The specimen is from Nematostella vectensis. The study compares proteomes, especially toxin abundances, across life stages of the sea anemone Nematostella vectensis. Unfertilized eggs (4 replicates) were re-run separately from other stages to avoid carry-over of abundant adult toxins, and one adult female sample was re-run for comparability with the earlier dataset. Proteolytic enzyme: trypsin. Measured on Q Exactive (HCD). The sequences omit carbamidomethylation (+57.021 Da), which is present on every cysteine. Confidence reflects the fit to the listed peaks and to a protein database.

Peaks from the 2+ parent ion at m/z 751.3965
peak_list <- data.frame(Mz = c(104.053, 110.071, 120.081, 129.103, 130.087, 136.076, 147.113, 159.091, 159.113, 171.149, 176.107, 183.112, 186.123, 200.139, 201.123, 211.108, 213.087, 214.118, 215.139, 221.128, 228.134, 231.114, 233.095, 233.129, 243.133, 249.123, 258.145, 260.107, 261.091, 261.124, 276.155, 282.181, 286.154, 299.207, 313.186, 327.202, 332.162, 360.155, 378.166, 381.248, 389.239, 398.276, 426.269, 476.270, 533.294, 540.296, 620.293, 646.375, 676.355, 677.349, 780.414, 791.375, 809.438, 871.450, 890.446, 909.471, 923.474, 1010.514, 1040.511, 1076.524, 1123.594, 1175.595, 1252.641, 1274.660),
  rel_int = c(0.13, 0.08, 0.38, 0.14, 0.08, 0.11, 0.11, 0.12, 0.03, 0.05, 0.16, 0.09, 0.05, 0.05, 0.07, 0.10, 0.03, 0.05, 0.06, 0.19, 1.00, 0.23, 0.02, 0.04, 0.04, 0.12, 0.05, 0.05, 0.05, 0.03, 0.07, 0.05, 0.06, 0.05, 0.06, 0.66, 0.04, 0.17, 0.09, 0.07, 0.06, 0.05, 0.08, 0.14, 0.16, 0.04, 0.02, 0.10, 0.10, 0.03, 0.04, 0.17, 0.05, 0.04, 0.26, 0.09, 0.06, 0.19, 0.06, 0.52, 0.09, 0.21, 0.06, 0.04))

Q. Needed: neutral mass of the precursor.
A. 1500.778 Da, found by subtracting 1.00728 from the m/z and multiplying the difference by 2.

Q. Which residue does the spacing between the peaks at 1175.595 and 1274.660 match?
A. Delta = 99.065; match: valine (V) (residue mass 99.068).

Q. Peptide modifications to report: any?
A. No, there is none to report.

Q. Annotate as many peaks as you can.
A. 147.11 (y1); 276.16 (y2); 389.24 (y3); 476.27 (y4); 676.36 (y6); 791.38 (y7); 890.45 (y8); 1076.52 (y9); 1175.60 (y10); 1274.66 (y11); 228.13 (b2); 327.20 (b3); 426.27 (b4); 129.10 (y1-H2O); 130.09 (y1-NH3); 258.15 (y2-H2O); 211.11 (b2-NH3); 200.14 (a2); 299.21 (a3); 398.28 (a4); 183.11 (internal-SL-H2O); 186.12 (internal-NV-CO); 201.12 (internal-SL); 214.12 (internal-NV); 215.14 (internal-LE-CO); 243.13 (internal-LE); 286.15 (internal-VW); 313.19 (internal-NVV); 159.09 (W immonium)

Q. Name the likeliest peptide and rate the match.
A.
1) LNVVWVDAESLEK (confidence 0.99)